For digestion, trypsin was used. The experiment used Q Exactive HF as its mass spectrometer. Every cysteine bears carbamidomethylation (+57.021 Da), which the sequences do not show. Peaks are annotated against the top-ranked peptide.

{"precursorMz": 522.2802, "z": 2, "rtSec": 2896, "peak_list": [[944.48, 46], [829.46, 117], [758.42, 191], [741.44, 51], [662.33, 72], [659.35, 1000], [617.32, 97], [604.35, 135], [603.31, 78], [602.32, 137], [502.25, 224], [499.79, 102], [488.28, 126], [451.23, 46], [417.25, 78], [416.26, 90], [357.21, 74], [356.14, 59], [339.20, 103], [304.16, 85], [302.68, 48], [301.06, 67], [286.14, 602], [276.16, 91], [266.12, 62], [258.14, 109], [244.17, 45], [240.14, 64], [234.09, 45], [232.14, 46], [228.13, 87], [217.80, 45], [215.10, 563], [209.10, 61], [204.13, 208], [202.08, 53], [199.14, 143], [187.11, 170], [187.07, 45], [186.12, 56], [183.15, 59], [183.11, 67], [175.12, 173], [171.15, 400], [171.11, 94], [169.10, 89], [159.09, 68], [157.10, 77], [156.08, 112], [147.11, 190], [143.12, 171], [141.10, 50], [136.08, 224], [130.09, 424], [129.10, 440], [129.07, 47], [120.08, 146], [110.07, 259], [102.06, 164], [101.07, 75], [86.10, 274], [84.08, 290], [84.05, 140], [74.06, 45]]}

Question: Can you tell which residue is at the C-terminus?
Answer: R (arginine).

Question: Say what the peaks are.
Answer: 175.12 y1, 232.14 y2, 416.26 y4, 602.32 y6, 659.35 y7, 758.42 y8, 829.46 y9, 944.48 y10, 215.10 b2, 286.14 b3, 187.11 a2, 258.14 a3, 228.13 AVG internal, 84.05 imm E-18, 86.10 imm L/I, 102.06 imm E

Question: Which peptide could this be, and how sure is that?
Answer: VDAVGGEALGR
ID confidence: almost certain, 99%
Close rivals: none